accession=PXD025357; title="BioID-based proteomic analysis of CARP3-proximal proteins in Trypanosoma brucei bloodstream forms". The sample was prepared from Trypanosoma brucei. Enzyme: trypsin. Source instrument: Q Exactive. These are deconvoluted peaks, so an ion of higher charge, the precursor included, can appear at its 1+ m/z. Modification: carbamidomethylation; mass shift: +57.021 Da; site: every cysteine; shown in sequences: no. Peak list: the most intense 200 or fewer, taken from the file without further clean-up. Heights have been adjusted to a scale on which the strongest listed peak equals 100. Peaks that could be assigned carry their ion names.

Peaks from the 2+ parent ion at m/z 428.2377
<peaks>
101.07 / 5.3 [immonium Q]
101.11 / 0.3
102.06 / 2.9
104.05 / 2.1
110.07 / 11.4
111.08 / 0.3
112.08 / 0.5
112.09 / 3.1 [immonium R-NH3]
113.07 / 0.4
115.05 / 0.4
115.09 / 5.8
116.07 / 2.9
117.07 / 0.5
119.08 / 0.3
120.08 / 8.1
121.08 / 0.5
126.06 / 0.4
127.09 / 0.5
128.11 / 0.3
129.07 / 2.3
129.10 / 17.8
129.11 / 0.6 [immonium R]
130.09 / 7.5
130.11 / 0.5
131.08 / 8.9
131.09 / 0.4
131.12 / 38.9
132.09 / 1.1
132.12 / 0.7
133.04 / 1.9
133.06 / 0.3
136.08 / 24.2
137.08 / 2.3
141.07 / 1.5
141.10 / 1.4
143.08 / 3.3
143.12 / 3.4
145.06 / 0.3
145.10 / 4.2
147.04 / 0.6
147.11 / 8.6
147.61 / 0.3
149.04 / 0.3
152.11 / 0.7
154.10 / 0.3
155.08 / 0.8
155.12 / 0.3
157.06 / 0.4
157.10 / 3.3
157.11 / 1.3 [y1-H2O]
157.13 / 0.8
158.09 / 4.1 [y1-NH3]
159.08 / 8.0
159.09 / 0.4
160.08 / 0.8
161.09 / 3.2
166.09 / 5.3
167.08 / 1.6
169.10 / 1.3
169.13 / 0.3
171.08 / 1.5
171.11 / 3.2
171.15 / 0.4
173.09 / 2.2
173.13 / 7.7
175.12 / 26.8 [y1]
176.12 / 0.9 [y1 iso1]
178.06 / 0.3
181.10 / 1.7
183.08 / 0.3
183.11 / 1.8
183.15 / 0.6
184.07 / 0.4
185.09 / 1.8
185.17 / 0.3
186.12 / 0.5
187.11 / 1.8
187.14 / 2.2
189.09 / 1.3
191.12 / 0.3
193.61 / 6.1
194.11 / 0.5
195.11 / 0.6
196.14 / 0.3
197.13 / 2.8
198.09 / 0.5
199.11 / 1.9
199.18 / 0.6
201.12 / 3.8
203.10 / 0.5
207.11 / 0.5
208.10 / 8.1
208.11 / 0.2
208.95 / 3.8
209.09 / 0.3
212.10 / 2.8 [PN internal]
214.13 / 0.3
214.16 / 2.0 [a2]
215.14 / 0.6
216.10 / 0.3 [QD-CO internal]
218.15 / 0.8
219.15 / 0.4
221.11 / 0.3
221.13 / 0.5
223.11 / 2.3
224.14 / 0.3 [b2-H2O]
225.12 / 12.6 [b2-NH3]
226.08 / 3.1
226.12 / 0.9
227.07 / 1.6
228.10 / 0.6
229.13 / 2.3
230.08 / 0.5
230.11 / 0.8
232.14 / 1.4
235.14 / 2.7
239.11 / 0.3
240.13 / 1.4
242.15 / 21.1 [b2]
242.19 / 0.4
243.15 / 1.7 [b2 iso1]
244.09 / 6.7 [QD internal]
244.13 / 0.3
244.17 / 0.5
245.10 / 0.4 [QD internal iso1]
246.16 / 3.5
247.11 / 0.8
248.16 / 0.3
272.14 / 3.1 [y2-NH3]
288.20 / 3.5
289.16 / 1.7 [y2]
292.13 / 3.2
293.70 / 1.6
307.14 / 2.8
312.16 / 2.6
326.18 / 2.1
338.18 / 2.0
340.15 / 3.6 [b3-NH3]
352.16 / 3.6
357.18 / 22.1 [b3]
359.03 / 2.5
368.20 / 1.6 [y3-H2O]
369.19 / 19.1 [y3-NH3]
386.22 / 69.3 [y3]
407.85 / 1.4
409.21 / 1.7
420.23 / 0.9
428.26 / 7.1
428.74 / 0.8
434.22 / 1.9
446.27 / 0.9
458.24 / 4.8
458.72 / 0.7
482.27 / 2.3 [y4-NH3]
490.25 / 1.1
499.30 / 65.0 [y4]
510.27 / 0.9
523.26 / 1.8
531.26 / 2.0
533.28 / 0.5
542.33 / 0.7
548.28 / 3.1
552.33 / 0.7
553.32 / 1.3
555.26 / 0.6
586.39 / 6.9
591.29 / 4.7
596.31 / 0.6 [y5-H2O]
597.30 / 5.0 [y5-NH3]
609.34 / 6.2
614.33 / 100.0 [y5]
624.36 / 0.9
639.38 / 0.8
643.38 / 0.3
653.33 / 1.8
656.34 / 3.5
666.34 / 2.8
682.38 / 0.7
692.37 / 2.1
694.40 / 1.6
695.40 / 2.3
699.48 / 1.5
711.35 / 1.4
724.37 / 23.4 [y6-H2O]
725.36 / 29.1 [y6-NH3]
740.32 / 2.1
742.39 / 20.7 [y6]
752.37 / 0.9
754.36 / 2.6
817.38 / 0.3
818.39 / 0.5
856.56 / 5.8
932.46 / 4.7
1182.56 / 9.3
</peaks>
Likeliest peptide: LQDIPNR
P(correct): 99%
Other possibilities: none
Elemental formula: C36H62N12O12
Monoisotopic mass: 854.4610 Da
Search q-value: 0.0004
Source protein: Leucine-rich domain-containing protein (TB927.1.1020, Q4GZB6)
Organism: Trypanosoma brucei
Order not fixed by the main ion series: none